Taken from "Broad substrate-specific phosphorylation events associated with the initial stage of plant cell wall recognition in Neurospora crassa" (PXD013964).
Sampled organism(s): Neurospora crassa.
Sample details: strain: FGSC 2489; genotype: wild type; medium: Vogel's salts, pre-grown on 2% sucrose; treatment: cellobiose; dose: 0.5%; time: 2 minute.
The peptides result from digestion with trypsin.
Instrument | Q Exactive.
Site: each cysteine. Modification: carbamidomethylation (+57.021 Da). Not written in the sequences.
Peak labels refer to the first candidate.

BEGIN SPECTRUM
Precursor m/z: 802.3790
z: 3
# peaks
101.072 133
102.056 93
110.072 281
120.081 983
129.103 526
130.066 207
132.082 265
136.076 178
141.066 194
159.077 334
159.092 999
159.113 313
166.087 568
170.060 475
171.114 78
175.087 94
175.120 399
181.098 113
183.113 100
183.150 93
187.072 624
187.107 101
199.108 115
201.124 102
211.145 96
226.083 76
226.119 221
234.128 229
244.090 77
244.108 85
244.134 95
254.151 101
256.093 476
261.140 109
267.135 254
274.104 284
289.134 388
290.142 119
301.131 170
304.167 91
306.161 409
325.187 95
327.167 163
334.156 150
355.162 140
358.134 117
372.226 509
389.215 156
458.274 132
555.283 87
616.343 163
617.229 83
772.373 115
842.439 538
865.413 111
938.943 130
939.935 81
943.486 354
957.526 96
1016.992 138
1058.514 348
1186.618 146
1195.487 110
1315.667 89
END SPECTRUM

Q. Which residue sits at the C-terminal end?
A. It is arginine (R).

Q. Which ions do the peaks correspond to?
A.
| m/z | ion |
|---|---|
| 159.09 | Imm-W |
| 120.08 | Imm-F |
| 187.07 | b2 |
| 842.44 | y7 |
| 256.09 | b3-18 |
| 306.16 | int(FW-28) |
| 175.12 | y1 |
| 943.49 | y8 |
| 1058.51 | y9 |
| 159.08 | a2 |
| 159.11 | int(SV-28) |
| 274.10 | b3 |
| 301.13 | int(WN) |
| 616.34 | y5 |
| 389.22 | y3 |
| 334.16 | int(FW) |
| 1186.62 | y10 |
| 355.16 | b4-18 |
| 1016.99 | y17(2+) |
| 938.94 | y15(2+) |
| 358.13 | int(NNE) |
| 772.37 | y13(2+) |
| 199.11 | int(TP) |
| 181.10 | int(TP-18) |
| 865.41 | y14(2+) |
| 187.11 | int(SV) |
| 102.06 | Imm-E |
| 304.17 | int(GVF) |
| 171.11 | int(TP-28) |

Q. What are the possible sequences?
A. GESVGVFWNNEKDTPENIVDR [90%]

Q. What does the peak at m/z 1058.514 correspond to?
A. mz=1058.514; ion=y9; description=the last 9 residues (DTPENIVDR), charge 1+

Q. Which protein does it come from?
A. Eukaryotic translation initiation factor 3 subunit B (prt-1, Q7S464), residues 176 to 196.